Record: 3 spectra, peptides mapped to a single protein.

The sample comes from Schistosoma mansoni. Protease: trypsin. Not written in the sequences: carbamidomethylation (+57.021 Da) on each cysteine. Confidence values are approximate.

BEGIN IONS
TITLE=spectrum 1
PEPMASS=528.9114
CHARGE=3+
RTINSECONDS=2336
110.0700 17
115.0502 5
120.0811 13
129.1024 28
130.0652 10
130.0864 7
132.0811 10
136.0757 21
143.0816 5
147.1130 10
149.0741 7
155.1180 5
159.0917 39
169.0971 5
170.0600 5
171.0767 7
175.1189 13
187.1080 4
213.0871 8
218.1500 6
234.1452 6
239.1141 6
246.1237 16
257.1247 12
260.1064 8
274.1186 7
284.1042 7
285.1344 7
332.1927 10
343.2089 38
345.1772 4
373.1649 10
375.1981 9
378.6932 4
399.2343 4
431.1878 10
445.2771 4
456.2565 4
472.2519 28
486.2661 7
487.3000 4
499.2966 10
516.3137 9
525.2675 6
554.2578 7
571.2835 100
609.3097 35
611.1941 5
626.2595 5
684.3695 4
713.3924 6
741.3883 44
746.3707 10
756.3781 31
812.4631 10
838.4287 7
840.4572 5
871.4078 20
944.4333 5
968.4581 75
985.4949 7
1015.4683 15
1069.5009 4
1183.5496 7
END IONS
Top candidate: AGSWNTPDFHEPAR - 99%
What each peak is:
968.4581: y8
159.0917: W immonium
343.2089: y3
609.3097: y5
756.3781: y6
472.2519: y4
871.4078: y7
110.0700: H immonium
175.1189: y1
120.0811: F immonium
1183.5496: y10
626.2595: PDFHE internal
378.6932: y6^2
1069.5009: y9

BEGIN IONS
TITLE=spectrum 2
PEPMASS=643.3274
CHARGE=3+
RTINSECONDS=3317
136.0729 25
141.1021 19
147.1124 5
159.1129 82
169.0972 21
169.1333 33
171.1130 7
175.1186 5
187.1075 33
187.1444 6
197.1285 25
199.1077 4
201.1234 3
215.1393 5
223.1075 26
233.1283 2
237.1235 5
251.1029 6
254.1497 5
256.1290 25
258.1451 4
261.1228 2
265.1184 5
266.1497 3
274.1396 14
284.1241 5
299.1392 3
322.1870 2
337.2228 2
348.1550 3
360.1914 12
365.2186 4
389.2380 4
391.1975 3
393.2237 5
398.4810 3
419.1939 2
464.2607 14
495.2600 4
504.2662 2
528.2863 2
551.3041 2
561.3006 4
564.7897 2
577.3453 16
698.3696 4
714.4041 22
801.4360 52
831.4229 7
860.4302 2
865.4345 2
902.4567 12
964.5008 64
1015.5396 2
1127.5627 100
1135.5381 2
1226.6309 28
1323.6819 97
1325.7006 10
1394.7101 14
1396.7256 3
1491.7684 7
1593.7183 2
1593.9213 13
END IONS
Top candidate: SVSYPAPVYYSHLAAFR - 99%
What each peak is:
1323.6819: y11
159.1129: a2
964.5008: y8
801.4360: y7
187.1075: b2
169.1333: PV-CO internal
1226.6309: y10
223.1075: SY-CO internal
256.1290: b3-H2O
197.1285: PV internal
714.4041: y6
169.0972: b2-H2O
577.3453: y5
1394.7101: y12
464.2607: y4
274.1396: b3
360.1914: PVY internal
1491.7684: y13
251.1029: SY internal
175.1186: y1
393.2237: y3
365.2186: PAPV internal
266.1497: PAP internal
348.1550: SYP internal
322.1870: y2
419.1939: b4-H2O
233.1283: YP-CO internal
261.1228: YP internal

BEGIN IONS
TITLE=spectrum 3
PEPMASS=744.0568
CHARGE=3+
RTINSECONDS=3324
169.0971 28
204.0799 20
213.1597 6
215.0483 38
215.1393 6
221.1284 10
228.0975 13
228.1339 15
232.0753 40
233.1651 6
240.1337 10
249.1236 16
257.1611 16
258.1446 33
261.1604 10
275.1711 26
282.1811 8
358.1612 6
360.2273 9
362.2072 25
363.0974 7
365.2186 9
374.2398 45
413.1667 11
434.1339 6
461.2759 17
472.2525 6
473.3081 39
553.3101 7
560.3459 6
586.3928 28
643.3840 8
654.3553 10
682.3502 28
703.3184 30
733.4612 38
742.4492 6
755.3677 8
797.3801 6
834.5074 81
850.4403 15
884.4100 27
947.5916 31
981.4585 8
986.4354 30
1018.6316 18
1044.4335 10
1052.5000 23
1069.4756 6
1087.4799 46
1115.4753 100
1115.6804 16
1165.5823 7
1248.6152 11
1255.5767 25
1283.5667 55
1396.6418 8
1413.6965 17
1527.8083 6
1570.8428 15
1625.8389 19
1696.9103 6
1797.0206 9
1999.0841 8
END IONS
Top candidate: ACSDIRPGEEPAITFIVVQK - 99%
What each peak is:
1115.4753: b10
834.5074: y7
1283.5667: b12
1087.4799: a10
374.2398: y3
232.0753: b2
473.3081: y4
733.4612: y6
258.1446: y2-NH3
947.5916: y8
703.3184: b6
986.4354: b9
586.3928: y5
169.0971: PA internal
275.1711: y2
362.2072: ITF internal
1255.5767: a12
204.0799: a2
1018.6316: y9
461.2759: TFIV internal
249.1236: TF internal
257.1611: y2-H2O
1115.6804: y10
228.1339: VQ internal
413.1667: PGEE internal
221.1284: TF-CO internal
261.1604: FI internal
360.2273: FIV internal
1797.0206: y16
1999.0841: y18
643.3840: PAITFI internal
282.1811: PAI internal
1396.6418: b13
363.0974: CSD internal
434.1339: b4
215.1393: IT internal
233.1651: FI-CO internal
213.1597: IV internal
472.2525: SDIR internal

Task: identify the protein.
Eukaryotic translation initiation factor 2c,putative (A0A5K4EIZ2).

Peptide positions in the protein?
AGSWNTPDFHEPAR (514-527), ACSDIRPGEEPAITFIVVQK (773-792), SVSYPAPVYYSHLAAFR (874-890).

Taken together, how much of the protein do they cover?
51 of 924 residues, which is 6%.